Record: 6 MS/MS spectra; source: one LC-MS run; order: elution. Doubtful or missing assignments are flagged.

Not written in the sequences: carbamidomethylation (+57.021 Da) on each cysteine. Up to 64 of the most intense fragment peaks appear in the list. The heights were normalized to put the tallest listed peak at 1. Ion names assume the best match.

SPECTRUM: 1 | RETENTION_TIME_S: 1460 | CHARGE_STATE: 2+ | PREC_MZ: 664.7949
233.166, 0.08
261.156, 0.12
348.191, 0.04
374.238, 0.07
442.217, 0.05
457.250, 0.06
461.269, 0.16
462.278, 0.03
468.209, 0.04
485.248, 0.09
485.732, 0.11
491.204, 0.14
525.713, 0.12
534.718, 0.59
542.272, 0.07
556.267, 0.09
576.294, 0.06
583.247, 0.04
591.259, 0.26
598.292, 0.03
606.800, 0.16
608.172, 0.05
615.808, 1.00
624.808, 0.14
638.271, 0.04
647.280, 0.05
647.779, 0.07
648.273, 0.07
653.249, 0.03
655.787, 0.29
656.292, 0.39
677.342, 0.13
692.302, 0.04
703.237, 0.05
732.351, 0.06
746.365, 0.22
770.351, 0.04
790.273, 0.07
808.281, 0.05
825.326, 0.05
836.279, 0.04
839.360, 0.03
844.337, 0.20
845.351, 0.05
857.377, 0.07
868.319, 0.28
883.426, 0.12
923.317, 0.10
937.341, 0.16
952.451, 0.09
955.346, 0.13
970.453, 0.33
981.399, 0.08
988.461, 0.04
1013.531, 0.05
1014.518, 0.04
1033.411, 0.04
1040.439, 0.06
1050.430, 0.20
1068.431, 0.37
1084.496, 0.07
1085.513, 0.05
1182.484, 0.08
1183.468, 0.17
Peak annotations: [(615.808, "p-H3PO4 2+"), (534.718, "b9 2+"), (656.292, "p-H2O 2+ isotope"), (1068.431, "b9"), (970.453, "b9-H3PO4"), (655.787, "p-H2O 2+"), (868.319, "b7"), (591.259, "y10 2+"), (746.365, "y7-H3PO4"), (1050.430, "b9-H2O"), (844.337, "y7"), (937.341, "b8-H2O"), (461.269, "y4"), (491.204, "y8 2+"), (677.342, "y6"), (955.346, "b8"), (261.156, "b2"), (883.426, "y8-H3PO4"), (525.713, "b9-H2O 2+"), (485.732, "b9-H3PO4 2+"), (485.248, "b4"), (981.399, "y8"), (233.166, "a2"), (1182.484, "b10"), (374.238, "y3"), (542.272, "y10-H3PO4 2+"), (857.377, "b8-H3PO4"), (1084.496, "b10-H3PO4"), (1040.439, "a9"), (457.250, "a4"), (576.294, "y5"), (442.217, "y8-H3PO4 2+"), (770.351, "b7-H3PO4"), (348.191, "b3")]
Sequence: FLSHS[+79.9663]TDSLNK, 0.99
Modifications: phosphorylation on S5
Intensity explained: 77%
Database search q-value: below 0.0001
From protein: A-kinase anchor protein 13 (AKAP13, Q12802)

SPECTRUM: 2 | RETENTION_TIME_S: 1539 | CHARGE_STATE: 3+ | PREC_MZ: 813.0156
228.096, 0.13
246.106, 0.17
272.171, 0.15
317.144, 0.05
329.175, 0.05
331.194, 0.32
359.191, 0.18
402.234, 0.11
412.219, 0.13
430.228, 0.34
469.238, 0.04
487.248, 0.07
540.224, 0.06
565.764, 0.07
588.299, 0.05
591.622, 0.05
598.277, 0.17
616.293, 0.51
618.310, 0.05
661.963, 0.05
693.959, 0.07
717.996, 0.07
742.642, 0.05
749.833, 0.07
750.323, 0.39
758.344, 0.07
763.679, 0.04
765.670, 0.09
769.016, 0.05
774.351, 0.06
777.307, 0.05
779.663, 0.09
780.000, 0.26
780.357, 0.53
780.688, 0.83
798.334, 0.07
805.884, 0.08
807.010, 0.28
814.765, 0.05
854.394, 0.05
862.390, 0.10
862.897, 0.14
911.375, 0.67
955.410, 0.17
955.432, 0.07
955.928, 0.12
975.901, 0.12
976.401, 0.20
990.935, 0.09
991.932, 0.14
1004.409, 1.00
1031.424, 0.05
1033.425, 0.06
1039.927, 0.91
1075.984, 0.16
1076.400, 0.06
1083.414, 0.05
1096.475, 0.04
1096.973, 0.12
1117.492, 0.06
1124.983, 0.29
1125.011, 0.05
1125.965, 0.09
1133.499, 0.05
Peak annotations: [(1004.409, "y17 2+"), (1039.927, "y18 2+"), (780.688, "p-H3PO4 3+ isotope"), (911.375, "y15 2+"), (780.357, "p-H3PO4 3+"), (616.293, "b7"), (750.323, "y20 3+"), (430.228, "b5"), (331.194, "a4"), (1124.983, "y20 2+"), (807.010, "p-H2O 3+"), (976.401, "y16 2+ isotope"), (359.191, "b4"), (598.277, "b7-H2O"), (246.106, "b3"), (1075.984, "y20-H3PO4 2+"), (862.897, "y15-H3PO4 2+ isotope"), (412.219, "b5-H2O"), (228.096, "b3-H2O"), (975.901, "y16 2+"), (1096.973, "b21-H3PO4 2+"), (955.928, "y17-H3PO4 2+ isotope"), (402.234, "a5"), (862.390, "y15-H3PO4 2+"), (990.935, "y18-H3PO4 2+"), (955.432, "y17-H3PO4 2+"), (798.334, "y13 2+"), (487.248, "b6"), (1031.424, "y18-NH3 2+"), (588.299, "a7"), (469.238, "b6-H2O"), (1096.475, "y19 2+")]
Sequence: TSGLAGEPEGELS[+79.9663]KEDHENTEK, 0.80 or TSGLAGEPEGELSKEDHENT[+79.9663]EK, 0.10
The peaks do not settle the modification site.
From protein: Transport and Golgi organization protein 1 homolog (MIA3, Q5JRA6)

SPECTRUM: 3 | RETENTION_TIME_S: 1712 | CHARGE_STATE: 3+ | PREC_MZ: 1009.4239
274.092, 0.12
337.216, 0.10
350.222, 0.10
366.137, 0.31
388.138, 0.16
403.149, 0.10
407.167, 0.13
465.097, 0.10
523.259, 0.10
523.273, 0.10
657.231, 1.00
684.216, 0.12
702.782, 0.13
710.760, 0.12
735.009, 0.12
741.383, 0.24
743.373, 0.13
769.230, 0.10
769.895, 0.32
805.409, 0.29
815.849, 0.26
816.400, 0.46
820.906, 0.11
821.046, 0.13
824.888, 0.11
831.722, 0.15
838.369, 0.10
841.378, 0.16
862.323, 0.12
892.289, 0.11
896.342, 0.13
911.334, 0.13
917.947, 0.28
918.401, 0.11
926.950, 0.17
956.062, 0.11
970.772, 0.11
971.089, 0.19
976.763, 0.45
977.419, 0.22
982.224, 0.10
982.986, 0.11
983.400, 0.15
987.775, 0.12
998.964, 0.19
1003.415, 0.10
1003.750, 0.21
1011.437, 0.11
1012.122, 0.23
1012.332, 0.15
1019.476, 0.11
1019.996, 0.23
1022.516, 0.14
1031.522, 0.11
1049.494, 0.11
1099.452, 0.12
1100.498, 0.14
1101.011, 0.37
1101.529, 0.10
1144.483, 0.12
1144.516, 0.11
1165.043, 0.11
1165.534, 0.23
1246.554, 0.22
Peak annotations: [(976.763, "p-H3PO4 3+"), (769.895, "y14 2+"), (805.409, "y15 2+"), (917.947, "y17-H2O 2+"), (741.383, "y13 2+"), (1003.750, "p-NH3 3+"), (926.950, "y17 2+"), (1165.043, "y21 2+"), (403.149, "b4"), (769.230, "b7"), (1003.415, "p-H2O 3+"), (523.273, "y9 2+")]
Sequence: EGSES[+79.9663]QAEEM[+15.9949]NEAGPPLEANTETRPEK, 0.60 or EGS[+79.9663]ESQAEEM[+15.9949]NEAGPPLEANTETRPEK, 0.30
The peaks do not settle the modification site.
From protein: Paralemmin-3 (PALM3, A6NDB9)

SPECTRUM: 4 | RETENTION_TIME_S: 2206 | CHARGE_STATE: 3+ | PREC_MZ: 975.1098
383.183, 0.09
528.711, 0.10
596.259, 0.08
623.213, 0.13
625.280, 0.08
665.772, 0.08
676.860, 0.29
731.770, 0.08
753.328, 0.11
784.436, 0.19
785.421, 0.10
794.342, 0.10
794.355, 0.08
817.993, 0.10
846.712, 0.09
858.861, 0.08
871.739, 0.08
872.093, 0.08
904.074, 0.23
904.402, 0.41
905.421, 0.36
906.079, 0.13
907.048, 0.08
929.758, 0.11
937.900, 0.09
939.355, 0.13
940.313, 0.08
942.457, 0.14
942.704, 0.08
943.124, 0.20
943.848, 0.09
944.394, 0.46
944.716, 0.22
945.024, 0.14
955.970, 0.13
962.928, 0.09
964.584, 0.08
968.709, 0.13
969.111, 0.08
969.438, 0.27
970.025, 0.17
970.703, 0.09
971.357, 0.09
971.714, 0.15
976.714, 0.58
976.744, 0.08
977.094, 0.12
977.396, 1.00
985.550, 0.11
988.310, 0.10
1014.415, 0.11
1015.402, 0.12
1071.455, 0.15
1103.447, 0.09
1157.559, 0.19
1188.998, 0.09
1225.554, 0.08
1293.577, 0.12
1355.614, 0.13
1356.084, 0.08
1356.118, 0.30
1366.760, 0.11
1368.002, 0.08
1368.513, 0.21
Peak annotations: [(904.402, "y25 3+ isotope"), (1356.118, "y25 2+ isotope"), (676.860, "y13 2+"), (969.438, "p-NH3 3+"), (904.074, "y25 3+"), (784.436, "y7"), (942.457, "p-H3PO4 3+"), (1355.614, "y25 2+"), (1015.402, "b9"), (596.259, "b6-H3PO4"), (969.111, "p-H2O 3+")]
Sequence: NVPESS[+79.9663]PHSPCEGLPSEAALTPRPEGK, 0.35 or NVPESSPHS[+79.9663]PCEGLPSEAALTPRPEGK, 0.15 or NVPES[+79.9663]SPHSPCEGLPSEAALTPRPEGK, 0.10
The peaks do not settle the modification site.

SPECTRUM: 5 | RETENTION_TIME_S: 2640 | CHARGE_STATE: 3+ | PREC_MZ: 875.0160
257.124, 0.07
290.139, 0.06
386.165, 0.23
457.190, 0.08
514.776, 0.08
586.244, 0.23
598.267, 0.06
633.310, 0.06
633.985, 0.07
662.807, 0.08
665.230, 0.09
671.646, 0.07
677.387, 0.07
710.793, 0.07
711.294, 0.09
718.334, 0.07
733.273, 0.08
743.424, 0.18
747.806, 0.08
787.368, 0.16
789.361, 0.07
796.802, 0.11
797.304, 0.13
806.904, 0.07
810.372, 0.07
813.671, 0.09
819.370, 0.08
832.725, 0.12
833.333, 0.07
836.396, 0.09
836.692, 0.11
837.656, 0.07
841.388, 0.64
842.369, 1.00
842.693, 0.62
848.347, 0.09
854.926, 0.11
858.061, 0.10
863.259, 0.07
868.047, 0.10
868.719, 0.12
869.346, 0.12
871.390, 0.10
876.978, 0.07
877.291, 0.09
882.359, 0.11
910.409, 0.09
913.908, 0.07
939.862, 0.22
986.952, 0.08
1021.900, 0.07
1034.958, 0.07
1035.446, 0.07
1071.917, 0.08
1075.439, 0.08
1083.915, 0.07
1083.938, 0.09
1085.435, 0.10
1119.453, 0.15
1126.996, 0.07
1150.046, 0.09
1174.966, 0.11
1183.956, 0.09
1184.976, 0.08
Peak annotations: [(842.369, "p-H3PO4 3+"), (386.165, "b5"), (586.244, "b7"), (1119.453, "y18 2+"), (869.346, "p-NH3 3+"), (1174.966, "y19-H2O 2+"), (882.359, "y14 2+"), (1083.938, "y17 2+"), (1183.956, "y19 2+"), (711.294, "y11 2+ isotope"), (1075.439, "y17-NH3 2+"), (1034.958, "y17-H3PO4 2+"), (710.793, "y11 2+"), (257.124, "b4"), (718.334, "y12-H3PO4 2+")]
Sequence: AGGAEAENCETIS[+79.9663]EGS[+79.9663]IDRIPMR, 0.85
Modifications: phosphorylation on S13 and phosphorylation on S16
Intensity explained: 32%
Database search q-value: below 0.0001
From protein: Solute carrier family 45 member 4 (SLC45A4, Q5BKX6)

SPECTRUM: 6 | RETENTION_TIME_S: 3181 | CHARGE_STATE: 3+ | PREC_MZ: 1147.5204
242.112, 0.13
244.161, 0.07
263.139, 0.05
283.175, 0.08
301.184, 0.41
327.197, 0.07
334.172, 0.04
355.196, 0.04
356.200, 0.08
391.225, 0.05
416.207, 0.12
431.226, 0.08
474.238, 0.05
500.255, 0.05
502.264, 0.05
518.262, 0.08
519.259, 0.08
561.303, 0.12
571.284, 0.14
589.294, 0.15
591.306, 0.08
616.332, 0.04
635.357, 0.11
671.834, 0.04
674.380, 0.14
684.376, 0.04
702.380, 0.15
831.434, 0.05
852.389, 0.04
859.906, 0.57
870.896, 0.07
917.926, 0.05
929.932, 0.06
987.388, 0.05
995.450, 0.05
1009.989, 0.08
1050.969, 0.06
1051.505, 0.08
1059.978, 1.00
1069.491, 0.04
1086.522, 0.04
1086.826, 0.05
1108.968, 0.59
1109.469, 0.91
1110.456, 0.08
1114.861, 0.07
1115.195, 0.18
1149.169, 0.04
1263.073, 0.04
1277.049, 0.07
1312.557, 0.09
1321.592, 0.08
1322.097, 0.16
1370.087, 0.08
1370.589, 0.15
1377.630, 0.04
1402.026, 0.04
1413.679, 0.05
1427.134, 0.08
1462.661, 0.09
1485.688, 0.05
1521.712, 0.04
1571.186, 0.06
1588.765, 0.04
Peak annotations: [(301.184, "y3"), (1115.195, "p-H3PO4 3+ isotope"), (589.294, "b6"), (702.380, "b7"), (1370.589, "y23 2+ isotope"), (571.284, "b6-H2O"), (674.380, "a7"), (242.112, "b3"), (561.303, "a6"), (416.207, "y4"), (283.175, "y3-H2O"), (518.262, "b5"), (1051.505, "b10"), (431.226, "internal-PGLY"), (1370.087, "y23 2+"), (1114.861, "p-H3PO4 3+"), (929.932, "y16 2+"), (502.264, "internal-PGLYA"), (831.434, "y8"), (500.255, "b5-H2O"), (355.196, "b4"), (1377.630, "y24-H3PO4 2+"), (616.332, "y6"), (1521.712, "b27-H3PO4 2+"), (684.376, "b7-H2O")]
Sequence: SPGLYAIGYEECIERPLS[+79.9663]PHMEQSSLDPGK, 0.45 or SPGLYAIGYEECIERPLSPHMEQS[+79.9663]SLDPGK, 0.40
The peaks do not settle the modification site.
From protein: Myb/SANT-like DNA-binding domain-containing protein 2 (MSANTD2, Q6P1R3)

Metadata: The analysed material came from Homo sapiens. Digestion protease: trypsin. The peptides were measured on autoflex.